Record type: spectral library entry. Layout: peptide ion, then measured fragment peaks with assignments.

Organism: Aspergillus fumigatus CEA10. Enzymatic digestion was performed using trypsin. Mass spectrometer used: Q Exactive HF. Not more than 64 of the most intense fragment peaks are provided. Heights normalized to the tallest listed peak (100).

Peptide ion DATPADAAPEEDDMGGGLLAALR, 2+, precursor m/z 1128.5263
120.0806	7	?
129.1018	6	?
136.0751	5	?
141.1022	13	int PA-CO
147.1124	5	?
159.0762	8	a2+
159.0916	11	?
169.0970	17	int PA
171.1126	4	int GL
175.1197	20	y1+
187.0712	18	b2+
199.1076	5	int TP
227.1029	7	int PE
242.1132	4	?
252.1341	5	int ATP-H2O
258.1081	9	int ADA
270.1093	5	b3-H2O+
270.1429	4	int ATP
272.1378	5	?
284.1239	84	int PAD
288.1181	9	b3+
288.2016	5	y2+
301.1524	4	?
327.1675	7	?
329.1438	5	int ADAA
341.1434	4	?
355.1607	46	int PADA
356.1561	7	?
359.2402	7	y3+
380.1923	4	?
385.1721	7	b4+
398.2052	15	?
426.1983	29	int PADAA
430.2775	11	y4+
438.1983	9	b5-H2O+
456.2122	4	b5+
470.1876	9	?
509.2325	4	?
525.2268	5	?
535.2160	4	?
541.2245	12	?
543.3617	7	y5+
553.2263	6	b6-H2O+
586.1928	4	?
624.2601	6	b7-H2O+
642.2739	6	b7+
695.2974	7	b8-H2O+
713.3071	4	b8+
713.4657	4	y7+
723.3838	4	?
827.5048	13	y9+
828.5237	6	?
841.4728	11	?
958.5500	30	y10+
972.5772	4	?
1073.5691	18	y11+
1100.6521	8	?
1111.6426	14	?
1188.6122	13	y12+
1317.6486	9	y13+
1543.7462	100	y15+
1614.7885	16	y16+
1685.7997	9	y17+
1968.9215	4	y20+
Probability: 0.99

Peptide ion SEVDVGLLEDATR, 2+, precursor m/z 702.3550
126.0545	23	?
129.1023	35	?
141.0998	17	?
160.3758	20	?
189.0864	51	a2+
217.0813	100	b2+
244.5624	17	?
258.6169	20	?
340.1699	22	?
347.2085	21	y3+
431.1756	32	b4+
533.7885	21	?
591.2756	25	y5+
704.3540	41	y6+
795.3755	21	?
874.4737	92	y8+
875.4554	35	?
1088.5515	57	y10+
1187.6237	26	y11+
Probability: 0.99

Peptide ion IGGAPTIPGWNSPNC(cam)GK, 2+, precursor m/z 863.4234
120.0812	40	?
129.1022	18	y1-H2O+
130.0867	10	y1-NH3+
136.0759	40	?
139.3001	5	?
147.1127	16	y1+
155.0817	6	int PG
158.0923	8	?
159.0914	13	imm W
171.1131	30	b2+
172.4000	6	?
181.0969	59	int PT-H2O
197.1279	8	?
199.1085	35	int PT
200.1089	5	?
216.1342	12	?
224.7842	6	?
228.1346	50	b3+
269.1209	6	?
271.1757	24	a4+
294.1821	38	int PTI-H2O
299.1703	19	b4+
310.1732	8	?
312.1920	20	int PTI
338.3960	6	?
341.1618	7	int PGW
342.4075	5	?
364.1638	15	y3+
366.1762	12	?
367.2337	11	?
368.2321	7	?
408.2247	6	?
412.2523	6	?
451.2695	7	?
454.1410	8	?
455.1396	10	?
469.2757	12	a6+
479.2603	37	b6-H2O+
497.2719	19	b6+
542.2374	7	int PGWNS
558.2352	8	y5-NH3+
575.2590	50	y5+
582.3557	11	?
588.3136	10	?
662.2932	30	y6+
683.6318	7	?
776.3355	13	y7+
848.3973	7	?
1019.4425	9	y9+
1082.5389	6	?
1098.4769	7	y10-H2O+
1099.4670	8	y10-NH3+
1100.4423	7	?
1116.4906	100	y10+
1223.5503	8	?
1229.5779	7	y11+
1337.6053	7	?
1427.6755	6	y13+
1500.6315	8	?
1754.3568	7	?
Probability: 0.99